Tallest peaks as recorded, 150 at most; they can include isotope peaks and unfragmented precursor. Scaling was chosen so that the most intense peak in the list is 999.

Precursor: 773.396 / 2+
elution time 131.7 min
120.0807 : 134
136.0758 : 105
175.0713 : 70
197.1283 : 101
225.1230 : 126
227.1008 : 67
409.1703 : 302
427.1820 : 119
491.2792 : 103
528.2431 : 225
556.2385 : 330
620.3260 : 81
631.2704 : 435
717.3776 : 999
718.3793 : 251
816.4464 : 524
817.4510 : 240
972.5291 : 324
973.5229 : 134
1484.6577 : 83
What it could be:
1. (-17.03)-QIDSFGVVPESGSLK (firm)
Molecular formula: C69H108N16O24
Calculated monoisotopic mass: 1544.7722 Da
Explained intensity: 87%
Bond coverage: 8 of 14
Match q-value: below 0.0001
Protein's organism: Mus musculus
Observed mass: 1544.777 Da
Order not shown by the fragments: Q1-I2, D3-S4, S11-K15
Ions assigned: 717.3776 -> y_7, 816.4464 -> y_8, 631.2704 -> b_6, 556.2385 -> b_5-H2O, 972.5291 -> y_10, 409.1703 -> b_4-H2O, 718.3793 -> y_7 13C, 817.4510 -> y_8 13C, 120.0807 -> immonium F, 225.1230 -> b_2, 427.1820 -> b_4, 491.2792 -> y_5, 197.1283 -> a_2, 620.3260 -> y_6, 227.1008 -> PE internal

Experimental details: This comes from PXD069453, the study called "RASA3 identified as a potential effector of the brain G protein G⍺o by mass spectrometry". Species: Mus musculus. Digest: trypsin. Acquired on Q Exactive Plus.